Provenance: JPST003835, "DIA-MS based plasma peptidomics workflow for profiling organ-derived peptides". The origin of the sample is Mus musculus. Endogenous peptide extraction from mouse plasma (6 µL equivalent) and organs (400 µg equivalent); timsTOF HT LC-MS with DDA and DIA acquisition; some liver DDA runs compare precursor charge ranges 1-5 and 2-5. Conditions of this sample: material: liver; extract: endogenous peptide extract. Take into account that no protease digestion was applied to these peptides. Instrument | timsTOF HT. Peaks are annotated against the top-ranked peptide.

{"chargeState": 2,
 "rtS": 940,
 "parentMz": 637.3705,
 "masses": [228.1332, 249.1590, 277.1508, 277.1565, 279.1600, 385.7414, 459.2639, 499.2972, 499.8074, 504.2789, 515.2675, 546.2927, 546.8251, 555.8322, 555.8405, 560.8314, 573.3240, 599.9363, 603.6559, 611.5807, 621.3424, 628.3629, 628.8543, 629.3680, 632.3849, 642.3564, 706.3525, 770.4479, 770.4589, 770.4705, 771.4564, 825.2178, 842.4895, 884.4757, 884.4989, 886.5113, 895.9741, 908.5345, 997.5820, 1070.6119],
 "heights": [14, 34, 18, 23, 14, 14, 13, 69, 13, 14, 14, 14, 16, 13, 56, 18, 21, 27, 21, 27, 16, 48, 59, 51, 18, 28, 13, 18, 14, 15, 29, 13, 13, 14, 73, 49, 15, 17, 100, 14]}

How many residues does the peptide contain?
10 residues.

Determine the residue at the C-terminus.
Lysine [K].

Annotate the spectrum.
642.3564 → y5
770.4589 → y6 +K
884.4989 → y7 +N
997.5820 → y8 +L
499.2972 → y8 2+
555.8405 → y9 2+ +L
277.1565 → b2 +YL
504.2789 → b4 +LN
632.3849 → b5 +K
1070.6119 → b8 +KFY
249.1590 → a2
628.3629 → parent-H2O 2+
628.8543 → parent-NH3 2+
228.1332 → int LN

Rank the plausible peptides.
YLLNKKFYGK [0.99]

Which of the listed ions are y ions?
y5, y6, y7, y8 and y9.

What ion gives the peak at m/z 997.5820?
The peak at m/z 997.5820 belongs to y8, i.e. the last 8 residues (LNKKFYGK), charge 1+.